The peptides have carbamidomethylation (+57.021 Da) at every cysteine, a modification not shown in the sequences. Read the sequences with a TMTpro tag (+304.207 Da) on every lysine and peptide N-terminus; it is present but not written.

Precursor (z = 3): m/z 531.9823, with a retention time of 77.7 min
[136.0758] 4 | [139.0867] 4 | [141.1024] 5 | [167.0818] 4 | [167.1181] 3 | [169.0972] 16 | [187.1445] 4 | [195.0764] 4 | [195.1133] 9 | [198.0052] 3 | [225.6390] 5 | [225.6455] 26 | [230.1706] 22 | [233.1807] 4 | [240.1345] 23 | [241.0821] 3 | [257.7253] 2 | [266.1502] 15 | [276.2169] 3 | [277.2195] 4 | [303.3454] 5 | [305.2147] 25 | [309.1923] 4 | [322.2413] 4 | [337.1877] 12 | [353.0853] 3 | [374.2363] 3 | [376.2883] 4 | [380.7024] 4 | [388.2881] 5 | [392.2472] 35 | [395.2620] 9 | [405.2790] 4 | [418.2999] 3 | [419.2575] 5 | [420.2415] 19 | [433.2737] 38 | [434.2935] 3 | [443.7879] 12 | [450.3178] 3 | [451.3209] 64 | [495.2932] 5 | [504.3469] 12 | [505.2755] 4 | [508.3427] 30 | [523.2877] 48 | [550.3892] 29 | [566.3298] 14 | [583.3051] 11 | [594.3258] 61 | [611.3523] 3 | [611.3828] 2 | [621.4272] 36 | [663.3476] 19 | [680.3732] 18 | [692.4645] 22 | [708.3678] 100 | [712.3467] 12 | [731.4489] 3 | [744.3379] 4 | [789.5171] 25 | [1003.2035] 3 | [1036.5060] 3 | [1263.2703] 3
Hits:
* SMANPPAAVK [99%]
Modifications: only the fixed ones; Chemical formula: C58[13C]14H122N14[15N]4O19S; Share of listed intensity explained: 66%; Bond coverage: 9 of 9; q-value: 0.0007; Order not shown by the fragments: none
Fragment matches:
b4	708.37
y1	451.32
b3	594.33
b2	523.29
y3	621.43
b1	392.25
y2	550.39
cleaved tag	305.21
y5	789.52
internal PAA	240.13
y4	692.46
a4	680.37
internal PA	169.10
internal PPA	266.15
a3	566.33
y6²⁺	443.79
internal PPAA	337.19
internal PP	195.11
y5²⁺	395.26
internal PA-CO	141.10
a2	495.29
b2-H2O	505.28
internal PP-CO	167.12
y1-NH3	434.29

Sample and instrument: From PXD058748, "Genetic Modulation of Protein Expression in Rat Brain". The biological source of the sample is Rattus norvegicus. Conditions of this sample: material: whole brain. The proteins were cleaved with trypsin. Fragment spectra were generated by HCD and measured on Orbitrap Fusion.